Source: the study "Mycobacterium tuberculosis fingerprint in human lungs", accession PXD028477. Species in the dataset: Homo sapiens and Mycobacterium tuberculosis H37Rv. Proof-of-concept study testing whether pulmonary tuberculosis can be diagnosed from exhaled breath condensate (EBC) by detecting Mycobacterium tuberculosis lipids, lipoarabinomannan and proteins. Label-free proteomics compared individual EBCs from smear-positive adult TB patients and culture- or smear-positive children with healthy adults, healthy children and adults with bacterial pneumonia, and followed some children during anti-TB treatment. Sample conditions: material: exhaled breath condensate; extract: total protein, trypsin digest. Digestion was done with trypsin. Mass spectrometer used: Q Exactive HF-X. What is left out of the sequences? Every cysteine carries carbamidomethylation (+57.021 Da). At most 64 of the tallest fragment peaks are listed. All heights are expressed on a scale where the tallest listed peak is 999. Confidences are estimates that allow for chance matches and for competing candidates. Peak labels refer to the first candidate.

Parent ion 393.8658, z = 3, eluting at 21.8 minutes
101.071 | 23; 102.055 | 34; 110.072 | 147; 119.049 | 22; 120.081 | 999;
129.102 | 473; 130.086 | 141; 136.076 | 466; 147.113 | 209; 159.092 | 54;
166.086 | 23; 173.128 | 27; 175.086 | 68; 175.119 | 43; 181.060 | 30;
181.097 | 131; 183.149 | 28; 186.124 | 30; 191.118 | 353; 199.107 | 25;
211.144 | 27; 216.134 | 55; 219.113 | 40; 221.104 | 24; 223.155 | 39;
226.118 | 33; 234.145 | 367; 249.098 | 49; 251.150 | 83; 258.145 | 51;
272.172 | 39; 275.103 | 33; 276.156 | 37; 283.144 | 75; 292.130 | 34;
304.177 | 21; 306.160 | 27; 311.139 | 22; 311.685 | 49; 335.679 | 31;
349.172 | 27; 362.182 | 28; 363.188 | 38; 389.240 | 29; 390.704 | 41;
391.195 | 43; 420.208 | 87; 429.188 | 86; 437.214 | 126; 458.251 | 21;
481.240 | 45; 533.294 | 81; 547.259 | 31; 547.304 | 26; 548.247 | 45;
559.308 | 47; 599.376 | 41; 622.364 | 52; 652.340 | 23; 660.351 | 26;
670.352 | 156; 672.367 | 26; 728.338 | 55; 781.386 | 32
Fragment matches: y1+ +K = 147.113, y2+ +S = 234.145, y3+ +D = 349.172, y4+ +A = 420.208, y5+ +L = 533.294, y6+ +H = 670.352, y6++ = 335.679, y8++ +YQ = 481.240, b2+ +AF = 219.113, y1-H2O+ = 129.102, y1-NH3+ = 130.086, y2-H2O+ = 216.134, y3-H2O++ = 166.086, y5-H2O++ = 258.145, y6-H2O+ = 652.340, y7-NH3+ = 781.386, y7-H2O++ = 390.704, y7-NH3++ = 391.195, a2+ = 191.118, int(HL-CO) = 223.155, int(HL) = 251.150, int(FY-CO) = 283.144, int(YQ) = 292.130, int(FY) = 311.139, int(YQH) = 429.188, int(HLAD) = 437.214, imm(Q) = 101.071, imm(H) = 110.072, imm(F) = 120.081, imm(Y) = 136.076
Best hit: AFYQHLADSK
Confidence in the match: confident
Chemical formula: C54H78N14O16; Precursor mass error: +3.0 ppm; Explained intensity: 77%; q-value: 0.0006; Protein's organism: Bos taurus; Precursor neutral mass: 1178.576 Da